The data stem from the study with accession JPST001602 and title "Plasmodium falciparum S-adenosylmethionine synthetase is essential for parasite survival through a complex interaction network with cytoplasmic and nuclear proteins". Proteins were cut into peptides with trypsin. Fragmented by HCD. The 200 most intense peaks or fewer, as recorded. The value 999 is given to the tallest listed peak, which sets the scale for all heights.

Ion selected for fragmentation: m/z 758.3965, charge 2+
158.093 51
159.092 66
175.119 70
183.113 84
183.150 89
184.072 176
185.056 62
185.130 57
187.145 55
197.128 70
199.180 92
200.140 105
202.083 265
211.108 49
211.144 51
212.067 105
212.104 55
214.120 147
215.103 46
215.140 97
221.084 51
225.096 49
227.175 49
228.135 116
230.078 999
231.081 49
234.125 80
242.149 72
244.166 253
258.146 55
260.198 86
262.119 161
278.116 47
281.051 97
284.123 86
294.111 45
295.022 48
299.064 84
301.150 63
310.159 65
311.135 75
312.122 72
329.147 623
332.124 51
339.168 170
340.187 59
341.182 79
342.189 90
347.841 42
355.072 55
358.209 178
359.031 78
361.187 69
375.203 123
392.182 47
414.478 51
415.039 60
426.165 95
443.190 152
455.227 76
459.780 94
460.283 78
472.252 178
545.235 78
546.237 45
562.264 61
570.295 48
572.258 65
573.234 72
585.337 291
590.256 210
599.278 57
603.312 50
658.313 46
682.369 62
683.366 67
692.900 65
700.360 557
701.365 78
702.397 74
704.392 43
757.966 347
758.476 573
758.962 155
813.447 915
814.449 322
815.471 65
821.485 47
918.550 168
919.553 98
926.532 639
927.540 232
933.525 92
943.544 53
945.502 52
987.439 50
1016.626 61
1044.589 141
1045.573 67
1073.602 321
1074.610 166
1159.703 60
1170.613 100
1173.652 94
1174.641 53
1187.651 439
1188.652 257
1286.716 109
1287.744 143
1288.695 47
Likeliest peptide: NDVNFIIDLNNPK - high
Bond coverage: 10 of 12; Neutral mass: 1514.778 Da
What each peak is: 230.08: b2; 813.45: y7; 926.53: y8; 329.15: b3; 700.36: y6; 1187.65: y10; 814.45: y7 13C; 1073.60: y9; 585.34: y5; 202.08: a2; 1188.65: y10 13C; 244.17: y2; 927.54: y8 13C; 590.26: b5; 472.25: y4; 358.21: y3; 1074.61: y9 13C; 262.12: int NF; 443.19: b4; 214.12: int VN; 375.20: int NFI; 228.14: int LN; 1286.72: y11; 212.07: b2-H2O; 200.14: int LN-CO; 1170.61: y10-NH3; 426.17: b4-NH3; 199.18: int II-CO; 234.13: int NF-CO; 341.18: y3-NH3; 701.37: y6 13C; 455.23: y4-NH3; 311.14: b3-H2O; 573.23: b5-NH3; 312.12: b3-NH3; 361.19: int VNF; 301.15: a3; 562.26: a5; 212.10: int NP; 227.18: int II; 231.08: b2 13C; 215.10: int DV